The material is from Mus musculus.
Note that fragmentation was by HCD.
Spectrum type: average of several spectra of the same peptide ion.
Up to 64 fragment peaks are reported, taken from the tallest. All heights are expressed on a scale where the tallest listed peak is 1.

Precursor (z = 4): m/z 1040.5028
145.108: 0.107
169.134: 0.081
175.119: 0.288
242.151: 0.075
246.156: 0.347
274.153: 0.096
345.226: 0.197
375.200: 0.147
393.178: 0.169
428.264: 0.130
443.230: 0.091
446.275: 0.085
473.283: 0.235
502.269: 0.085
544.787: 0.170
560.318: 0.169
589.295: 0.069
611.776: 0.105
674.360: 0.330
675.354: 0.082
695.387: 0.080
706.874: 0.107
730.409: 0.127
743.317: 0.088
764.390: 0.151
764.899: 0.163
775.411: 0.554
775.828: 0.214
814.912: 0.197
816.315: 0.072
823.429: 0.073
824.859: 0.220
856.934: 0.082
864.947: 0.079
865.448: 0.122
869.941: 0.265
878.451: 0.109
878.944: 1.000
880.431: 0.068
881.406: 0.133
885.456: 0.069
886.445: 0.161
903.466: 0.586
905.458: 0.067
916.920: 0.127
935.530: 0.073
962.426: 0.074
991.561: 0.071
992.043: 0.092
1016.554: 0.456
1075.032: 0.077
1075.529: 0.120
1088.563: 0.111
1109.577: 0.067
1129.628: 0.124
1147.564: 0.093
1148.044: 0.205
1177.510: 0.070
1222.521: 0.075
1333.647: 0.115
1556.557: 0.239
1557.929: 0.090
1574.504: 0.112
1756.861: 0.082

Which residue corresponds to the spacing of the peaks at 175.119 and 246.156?
The distance between the peaks is 71.037, which fits the residue mass of alanine (A), 71.037.

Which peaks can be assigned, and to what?
175.119: y1; 246.156: y2; 345.226: y3; 473.283: y5; 560.318: y6; 674.360: y7; 775.411: y8; 903.466: y9; 1016.554: y10; 1129.628: y11; 1147.564: y30+++; 274.153: b1; 375.200: b2; 1088.563: b7; 544.787: b7++; 706.874: b10++; 764.390: b11++; 814.912: b12++; 1756.861: b13; 878.944: b13++; 885.456: y9-H2O; 886.445: y9-NH3; 443.230: y9-H2O++; 869.941: b13-H2O++; 1075.032: b17-H3PO4++; 242.151: internal QL; 145.108: tag ion; 675.354: y7 iso1; 764.899: b11++ iso1; 1075.529: b17-H3PO4++ iso1

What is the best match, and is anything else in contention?
[+144.1021]-ETPSC[+57.0215]PK[+144.1021]PVQDTQPPES[+79.9663]PVENSEQLLQTNSGAVAR
Posterior probability: 0.90
Other candidates: [+144.1021]-ETPSC[+57.0215]PK[+144.1021]PVQDTQPPESPVENS[+79.9663]EQLLQTNSGAVAR (0.05)
The site of the modification is ambiguous.

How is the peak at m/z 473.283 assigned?
m/z 473.283 is y5: the last 5 residues (GAVAR), charge 1+.